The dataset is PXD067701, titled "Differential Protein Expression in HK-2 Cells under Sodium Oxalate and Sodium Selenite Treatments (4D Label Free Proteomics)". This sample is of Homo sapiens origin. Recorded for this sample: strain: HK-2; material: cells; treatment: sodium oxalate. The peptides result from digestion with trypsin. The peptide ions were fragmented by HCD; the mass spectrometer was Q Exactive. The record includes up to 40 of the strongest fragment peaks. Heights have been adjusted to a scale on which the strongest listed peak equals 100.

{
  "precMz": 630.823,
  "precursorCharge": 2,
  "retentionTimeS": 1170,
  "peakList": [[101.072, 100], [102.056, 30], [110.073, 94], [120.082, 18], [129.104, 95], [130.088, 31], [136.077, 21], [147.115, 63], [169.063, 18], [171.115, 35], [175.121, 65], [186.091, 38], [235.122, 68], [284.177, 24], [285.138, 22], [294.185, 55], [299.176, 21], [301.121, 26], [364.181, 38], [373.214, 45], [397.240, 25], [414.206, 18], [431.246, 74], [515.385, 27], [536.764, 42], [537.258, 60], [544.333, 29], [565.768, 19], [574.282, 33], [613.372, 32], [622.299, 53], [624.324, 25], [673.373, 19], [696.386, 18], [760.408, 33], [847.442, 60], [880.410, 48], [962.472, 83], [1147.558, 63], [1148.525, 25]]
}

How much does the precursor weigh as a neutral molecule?
Taking the proton mass 1.00728 off the m/z and then multiplying by 2 gives 1259.631 Da.

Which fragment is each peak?
- 147.115: y_1 +K
- 294.185: y_2 +F
- 431.246: y_3 +H
- 544.333: y_4 +I
- 673.373: y_5 +E
- 760.408: y_6 +S
- 847.442: y_7 +S
- 962.472: y_8 +D
- 1147.558: y_10 +GQ
- 574.282: y_10^2
- 171.115: b_2 +IG
- 299.176: b_3 +Q
- 414.206: b_4 +D
- 129.104: y_1-18
- 130.088: y_1-17
- 536.764: y_9-18^2
- 537.258: y_9-17^2
- 565.768: y_10-17^2
- 186.091: internal GQ
- 285.138: internal HF
- 301.121: internal GQD
- 101.072: imm. Q
- 102.056: imm. E
- 110.073: imm. H
- 120.082: imm. F

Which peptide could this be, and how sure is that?
IGQDSSEIHFK, 99%

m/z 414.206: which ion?
For m/z 414.206, the assignment is b_4: the first 4 residues (IGQD), charge 1+.

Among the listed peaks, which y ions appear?
y1, y2, y3, y4, y5, y6, y7, y8 and y10.

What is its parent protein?
Small ubiquitin-related modifier 1 (SUMO1, P63165), residues 27 to 37 (other genes whose proteins hold it: 1).